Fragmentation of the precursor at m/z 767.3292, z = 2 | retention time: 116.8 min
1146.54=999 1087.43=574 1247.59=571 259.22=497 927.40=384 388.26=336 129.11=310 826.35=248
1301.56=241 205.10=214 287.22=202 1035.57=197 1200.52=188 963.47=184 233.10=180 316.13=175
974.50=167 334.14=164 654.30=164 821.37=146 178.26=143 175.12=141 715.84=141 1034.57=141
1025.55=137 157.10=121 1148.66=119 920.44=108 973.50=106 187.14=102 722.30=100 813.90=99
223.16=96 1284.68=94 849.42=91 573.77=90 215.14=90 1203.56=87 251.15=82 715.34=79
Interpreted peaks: {"y1+ +R": 175.12, "y6+": 654.30, "y8+ +GD": 826.35, "y9+ +T": 927.40, "y10+ +C(+57.02)": 1087.43, "y11+ +L": 1200.52, "y12+ +T": 1301.56, "b2+ +TM": 233.10, "b3+ +T": 334.14, "b3-H2O+": 316.13, "a2+": 205.10}
Proposed sequence: TMTLC(+57.02)TGDMGFGSR
Certainty: high
Formula: C61H100N18O22S3
Calculated monoisotopic mass: 1532.6422 Da
Mass error: +1.1 ppm
Intensity explained: 32%
Bond coverage: 7 of 13
Protein's organism: Rhizobium etli
Measured neutral mass: 1532.644 Da

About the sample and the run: Sample organism: Rhizobium etli CFN 42. Comparative proteomics of Rhizobium etli CFN42 grown free-living for 6 h in ammonium-succinate minimal medium versus bacteroids isolated from Phaseolus vulgaris nodules at 18 days post-inoculation. Protein profiles were used to identify condition-specific isoenzymes and to infer transcriptional regulatory networks for each state. Protease: trypsin. For these measurements the instrument was LTQ and fragmentation was done by HCD.